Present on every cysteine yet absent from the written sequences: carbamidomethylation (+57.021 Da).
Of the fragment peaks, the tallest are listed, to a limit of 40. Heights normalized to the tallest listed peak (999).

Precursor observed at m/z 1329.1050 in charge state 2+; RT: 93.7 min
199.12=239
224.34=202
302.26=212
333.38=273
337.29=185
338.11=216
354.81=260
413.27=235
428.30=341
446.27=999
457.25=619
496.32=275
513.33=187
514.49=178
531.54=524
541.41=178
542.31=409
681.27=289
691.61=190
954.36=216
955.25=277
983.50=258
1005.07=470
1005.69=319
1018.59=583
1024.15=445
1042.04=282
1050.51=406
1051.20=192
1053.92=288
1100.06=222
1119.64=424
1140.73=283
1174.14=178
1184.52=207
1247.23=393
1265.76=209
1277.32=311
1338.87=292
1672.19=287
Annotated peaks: [(1005.69, "y8+"), (446.27, "b4+"), (428.30, "b4-H2O+"), (541.41, "b5-H2O+"), (1119.64, "y9+ or b11+")]
Match: IACTLPFGDGSNGTFNPDLWM[+15.9949]EAK - 0.60; else something unlisted - 0.40
Observed mass: 2656.195 Da

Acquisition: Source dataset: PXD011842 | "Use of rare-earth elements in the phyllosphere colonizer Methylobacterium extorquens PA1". The sample was taken from Methylorubrum extorquens PA1. Experimental condition: strain: PA1; material: bacterial cells. Enzyme: trypsin. Acquisition details: instrument Orbitrap Fusion, fragmentation HCD. Fragments were measured at unit resolution, so match them within 0.5 m/z.